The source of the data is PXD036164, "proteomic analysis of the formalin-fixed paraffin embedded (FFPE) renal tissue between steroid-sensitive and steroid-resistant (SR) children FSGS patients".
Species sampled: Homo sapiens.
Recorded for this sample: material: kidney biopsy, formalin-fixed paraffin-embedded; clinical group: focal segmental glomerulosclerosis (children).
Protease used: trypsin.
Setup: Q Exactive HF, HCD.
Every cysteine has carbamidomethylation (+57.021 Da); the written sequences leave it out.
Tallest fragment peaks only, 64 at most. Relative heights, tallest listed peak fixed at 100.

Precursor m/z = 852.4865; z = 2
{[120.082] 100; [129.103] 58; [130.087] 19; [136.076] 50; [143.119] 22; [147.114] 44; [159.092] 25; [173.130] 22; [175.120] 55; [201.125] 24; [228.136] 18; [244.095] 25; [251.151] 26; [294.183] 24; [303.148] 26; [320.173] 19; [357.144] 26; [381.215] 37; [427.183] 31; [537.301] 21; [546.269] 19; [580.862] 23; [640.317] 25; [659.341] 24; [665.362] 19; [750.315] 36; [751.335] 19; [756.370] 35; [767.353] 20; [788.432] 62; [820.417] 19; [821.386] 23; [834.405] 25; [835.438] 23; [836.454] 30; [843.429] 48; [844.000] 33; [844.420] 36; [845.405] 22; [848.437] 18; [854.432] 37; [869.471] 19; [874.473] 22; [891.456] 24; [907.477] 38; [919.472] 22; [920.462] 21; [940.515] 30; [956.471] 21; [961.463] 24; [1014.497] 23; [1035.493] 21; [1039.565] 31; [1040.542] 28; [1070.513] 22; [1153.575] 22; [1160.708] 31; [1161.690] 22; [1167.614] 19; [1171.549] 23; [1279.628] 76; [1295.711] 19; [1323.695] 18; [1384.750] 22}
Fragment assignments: F immonium = 120.082 | y1-H2O = 129.103 | y1-NH3 = 130.087 | Y immonium = 136.076 | y1 = 147.114 | y2 = 294.183 | b2-NH3 = 303.148 | b2 = 320.173 | y3 = 381.215 | y5 = 537.301 | b4 = 546.269 | b5 = 659.341 | y6 = 665.362 | b7 = 869.471 | b8 = 940.515
Proposed peptide: YRPELPLAVQGVSFK
Estimated probability: 0.99
PTMs: none; Elemental formula: C80H126N20O21; Mass error: +10.4 ppm; Bonds covered: 10 of 14; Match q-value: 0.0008; Source protein: ATP-binding cassette sub-family C member 6 (ABCC6, O95255); Protein positions: 1274-1288; Organism: Homo sapiens; Precursor neutral mass: 1702.958 Da